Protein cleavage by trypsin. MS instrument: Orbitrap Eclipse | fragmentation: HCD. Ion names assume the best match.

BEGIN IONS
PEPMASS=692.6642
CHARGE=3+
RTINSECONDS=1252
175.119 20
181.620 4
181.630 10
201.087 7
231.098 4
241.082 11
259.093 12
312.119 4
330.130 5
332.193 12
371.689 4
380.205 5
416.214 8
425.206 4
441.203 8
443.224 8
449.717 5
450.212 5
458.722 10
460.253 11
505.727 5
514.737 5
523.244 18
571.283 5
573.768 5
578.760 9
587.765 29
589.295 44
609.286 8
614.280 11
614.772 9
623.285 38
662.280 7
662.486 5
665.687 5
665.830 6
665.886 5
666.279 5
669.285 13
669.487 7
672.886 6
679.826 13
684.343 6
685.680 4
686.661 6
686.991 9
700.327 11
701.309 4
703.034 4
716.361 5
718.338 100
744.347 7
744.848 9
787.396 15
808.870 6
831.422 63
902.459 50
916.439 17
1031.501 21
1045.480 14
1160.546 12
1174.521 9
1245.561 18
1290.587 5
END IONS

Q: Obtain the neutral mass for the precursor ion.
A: 2074.971 Da, calculated as (m/z − 1.00728) × 3.

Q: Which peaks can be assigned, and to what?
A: y3 332.193; y4 460.253; y5 589.295; y6 718.338; y7 831.422; y7++ 416.214; y8 902.459; y9 1031.501; y10 1160.546; b6 716.361; b7 787.396; b8 916.439; b8++ 458.722; b9 1045.480; b9++ 523.244; b10 1174.521; b10++ 587.765; b11 1245.561; b11++ 623.285; b12++ 679.826; b13++ 744.347; b14++ 808.870; y4-NH3 443.224; y5-H2O 571.283; y6-H2O 700.327; y6-NH3 701.309; b8-H2O++ 449.717; b8-NH3++ 450.212; b10-H2O++ 578.760; b11-H2O++ 614.280; b11-NH3++ 614.772; precursor-H2O+++ 686.661; precursor-NH3+++ 686.991; int AE 201.087; int EE-CO 231.098; int EE-H2O 241.082; int EE 259.093; int AEE-H2O 312.119; int AEE 330.130; b13++ 13C 744.848

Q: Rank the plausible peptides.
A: KKEENSAEEEALEEQNAK
Chance of being right: 99%

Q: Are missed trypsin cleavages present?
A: Yes, 2: after K1 and K2.

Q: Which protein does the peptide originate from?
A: Something about silencing protein 10 (Utp3, A0A061IKI3), residues 387 to 404; number of other genes with the same peptide: 2.

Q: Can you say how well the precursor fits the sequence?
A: The deviation from the calculated m/z of 692.6624 is +2.6 ppm.

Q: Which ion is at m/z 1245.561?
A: m/z 1245.561 is due to b11, that is, the first 11 residues (KKEENSAEEEA), charge 1+.